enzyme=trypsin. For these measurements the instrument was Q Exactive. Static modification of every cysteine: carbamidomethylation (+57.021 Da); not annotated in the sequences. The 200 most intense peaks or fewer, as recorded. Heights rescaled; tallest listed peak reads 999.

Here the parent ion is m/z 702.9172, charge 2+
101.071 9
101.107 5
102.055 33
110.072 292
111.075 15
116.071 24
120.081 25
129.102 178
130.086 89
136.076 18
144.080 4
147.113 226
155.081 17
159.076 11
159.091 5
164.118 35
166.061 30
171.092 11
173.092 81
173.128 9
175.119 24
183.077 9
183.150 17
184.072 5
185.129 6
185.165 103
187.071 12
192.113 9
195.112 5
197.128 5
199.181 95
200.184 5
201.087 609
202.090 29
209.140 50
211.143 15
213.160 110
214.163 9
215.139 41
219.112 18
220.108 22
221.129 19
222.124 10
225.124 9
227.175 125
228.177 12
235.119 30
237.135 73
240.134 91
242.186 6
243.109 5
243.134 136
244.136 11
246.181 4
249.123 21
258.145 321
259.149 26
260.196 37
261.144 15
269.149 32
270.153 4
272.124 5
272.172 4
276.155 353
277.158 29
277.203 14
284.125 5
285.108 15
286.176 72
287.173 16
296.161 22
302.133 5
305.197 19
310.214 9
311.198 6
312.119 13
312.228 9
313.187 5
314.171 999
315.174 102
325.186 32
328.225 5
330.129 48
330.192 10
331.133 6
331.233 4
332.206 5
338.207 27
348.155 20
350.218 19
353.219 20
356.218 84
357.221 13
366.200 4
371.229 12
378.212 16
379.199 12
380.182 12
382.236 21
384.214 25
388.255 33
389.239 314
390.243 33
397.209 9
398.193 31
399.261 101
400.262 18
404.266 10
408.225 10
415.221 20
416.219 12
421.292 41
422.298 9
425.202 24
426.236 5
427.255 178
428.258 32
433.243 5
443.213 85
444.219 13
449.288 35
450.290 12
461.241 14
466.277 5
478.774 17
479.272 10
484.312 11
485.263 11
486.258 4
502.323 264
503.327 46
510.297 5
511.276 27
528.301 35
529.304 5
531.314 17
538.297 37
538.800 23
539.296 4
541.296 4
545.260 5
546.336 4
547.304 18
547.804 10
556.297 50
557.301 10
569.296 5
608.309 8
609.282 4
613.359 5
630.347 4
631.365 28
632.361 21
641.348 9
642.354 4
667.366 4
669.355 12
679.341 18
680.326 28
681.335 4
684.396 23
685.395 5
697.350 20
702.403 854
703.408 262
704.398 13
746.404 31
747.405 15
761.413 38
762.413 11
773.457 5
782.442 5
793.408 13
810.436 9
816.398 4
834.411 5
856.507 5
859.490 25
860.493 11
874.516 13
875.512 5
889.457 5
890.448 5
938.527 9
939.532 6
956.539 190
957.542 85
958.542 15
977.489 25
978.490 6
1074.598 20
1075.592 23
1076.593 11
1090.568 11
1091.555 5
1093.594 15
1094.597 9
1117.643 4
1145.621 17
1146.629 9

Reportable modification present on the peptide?
Yes. Mods: methylation on E9.

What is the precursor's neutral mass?
Applying (m/z − 1.00728) × 2 yields 1403.820 Da.

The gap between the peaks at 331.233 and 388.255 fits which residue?
Here the gap is 57.022, a match for glycine (G) with its residue mass of 57.021.

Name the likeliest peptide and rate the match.
VIVHPLNTE(me)GALK, probability 90%

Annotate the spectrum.
101.11 Imm-K | 110.07 Imm-H | 111.08 Imm-H iso1 | 129.10 y(1)-H2O | 130.09 y(1)-NH3 | 147.11 y(1) | 185.17 a(2) | 213.16 b(2) | 214.16 b(2) iso1 | 242.19 y(2)-H2O | 260.20 y(2) | 312.23 b(3) | 331.23 y(3) | 371.23 y(4)-NH3 | 388.26 y(4) | 421.29 a(4) | 422.30 a(4) iso1 | 449.29 b(4) | 450.29 b(4) iso1 | 478.77 y(9)++ | 479.27 y(9)++ iso1 | 531.31 y(5) | 538.30 y(10)-H2O++ | 538.80 y(10)-H2O++ iso1 | 546.34 b(5) | 547.30 y(10)++ | 547.80 y(10)++ iso1 | 746.40 y(7) | 747.41 y(7) iso1 | 856.51 b(8)-H2O | 859.49 y(8) | 860.49 y(8) iso1 | 874.52 b(8) | 875.51 b(8) iso1 | 938.53 y(9)-H2O | 939.53 y(9)-H2O iso1 | 956.54 y(9) | 957.54 y(9) iso1 | 958.54 y(9) iso2 | 1074.60 b(10) | 1075.59 y(10)-H2O | 1076.59 y(10)-H2O iso1 | 1093.59 y(10) | 1094.60 y(10) iso1